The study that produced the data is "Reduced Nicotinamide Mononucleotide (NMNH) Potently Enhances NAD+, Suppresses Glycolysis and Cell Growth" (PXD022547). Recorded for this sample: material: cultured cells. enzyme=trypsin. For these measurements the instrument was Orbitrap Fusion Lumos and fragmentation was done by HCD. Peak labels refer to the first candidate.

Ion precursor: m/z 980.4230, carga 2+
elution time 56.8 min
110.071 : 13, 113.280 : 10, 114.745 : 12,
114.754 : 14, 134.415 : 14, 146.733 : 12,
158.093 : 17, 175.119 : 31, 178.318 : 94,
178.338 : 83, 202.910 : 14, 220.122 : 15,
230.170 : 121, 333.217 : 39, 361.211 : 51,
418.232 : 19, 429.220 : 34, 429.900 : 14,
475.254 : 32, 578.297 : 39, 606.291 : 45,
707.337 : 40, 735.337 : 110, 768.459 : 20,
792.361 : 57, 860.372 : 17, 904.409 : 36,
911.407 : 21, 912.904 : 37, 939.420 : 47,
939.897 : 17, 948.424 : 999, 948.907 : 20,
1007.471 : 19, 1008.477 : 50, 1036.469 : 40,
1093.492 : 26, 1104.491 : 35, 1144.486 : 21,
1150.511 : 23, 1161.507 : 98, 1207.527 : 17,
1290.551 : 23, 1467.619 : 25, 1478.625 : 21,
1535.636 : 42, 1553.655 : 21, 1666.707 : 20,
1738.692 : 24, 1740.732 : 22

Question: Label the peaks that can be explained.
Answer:
m/z 175.119: y1 +R
m/z 361.211: b1 +(tmt)-M
m/z 418.232: b2 +G
m/z 475.254: b3 +G
m/z 606.291: b4 +M
m/z 735.337: b5 +E
m/z 792.361: b6 +G
m/z 1036.469: b8 +PF
m/z 1093.492: b9 +G
m/z 1150.511: b10 +G
m/z 1207.527: b11 +G
m/z 1467.619: b13 +ME
m/z 158.093: y1-NH3
m/z 429.220: y4-CH4SO
m/z 1104.491: y11-CH4SO
m/z 1161.507: y12-CH4SO
m/z 1290.551: y13-CH4SO
m/z 1535.636: y16-CH4SO
m/z 333.217: a1
m/z 578.297: a4
m/z 707.337: a5
m/z 1008.477: a8
m/z 948.424: precursor-CH4SO 2+
m/z 230.170: cleaved tag

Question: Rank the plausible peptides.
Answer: (tmt)-MGGMEGPFGGGMENM(ox)GR (85%); (tmt)-MGGMEGPFGGGM(ox)ENMGR (10%)

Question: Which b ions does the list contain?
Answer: b1, b2, b3, b4, b5, b6, b8, b9, b10, b11 and b13.

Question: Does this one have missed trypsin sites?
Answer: No site was missed.

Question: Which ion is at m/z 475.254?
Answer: m/z 475.254 represents b3, namely the first 3 residues (MGG), charge 1+.